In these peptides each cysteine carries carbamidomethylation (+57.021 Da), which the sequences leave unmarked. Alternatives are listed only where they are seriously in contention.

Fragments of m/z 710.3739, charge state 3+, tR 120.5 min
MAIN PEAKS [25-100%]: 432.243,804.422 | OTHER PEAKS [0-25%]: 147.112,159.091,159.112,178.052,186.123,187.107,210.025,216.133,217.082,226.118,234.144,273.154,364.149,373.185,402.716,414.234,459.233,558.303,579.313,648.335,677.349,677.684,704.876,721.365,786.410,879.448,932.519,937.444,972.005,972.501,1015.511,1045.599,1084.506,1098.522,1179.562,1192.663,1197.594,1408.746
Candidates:
- VSGKWYSEFLKPQFPTSK [0.99]
Chemical formula: C102H149N23O27
Backbone bonds with an ion: 13 of 17
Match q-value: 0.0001
Precursor neutral mass: 2128.100 Da
Assignments:
y1: 147.112
y2: 234.144
y4: 432.243
y5: 579.313
y7: 804.422
y7²⁺: 402.716
y8: 932.519
y9: 1045.599
y10: 1192.663
y12: 1408.746
y12²⁺: 704.876
y13²⁺: 786.410
y14²⁺: 879.448
y16²⁺: 972.005
y16³⁺: 648.335
y17³⁺: 677.349
b2: 187.107
b5: 558.303
b6: 721.365
b8: 937.444
b9: 1084.506
b10: 1197.594
y4-H2O: 414.234
b3-H2O: 226.118
a2: 159.112
a3: 216.133
int GK: 186.123
int SE: 217.082
int SGK: 273.154
int SEF: 364.149
int PQF: 373.185
int SGKW: 459.233
immonium W: 159.091
y17³⁺ M+1: 677.684
y16²⁺ M+1: 972.501

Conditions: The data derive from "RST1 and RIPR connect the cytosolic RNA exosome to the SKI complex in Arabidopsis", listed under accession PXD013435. Origin (species): Arabidopsis thaliana. Conditions of this sample: strain: Col-0; material: flower buds. Proteolytic enzyme: trypsin. Spectra were acquired on Q Exactive.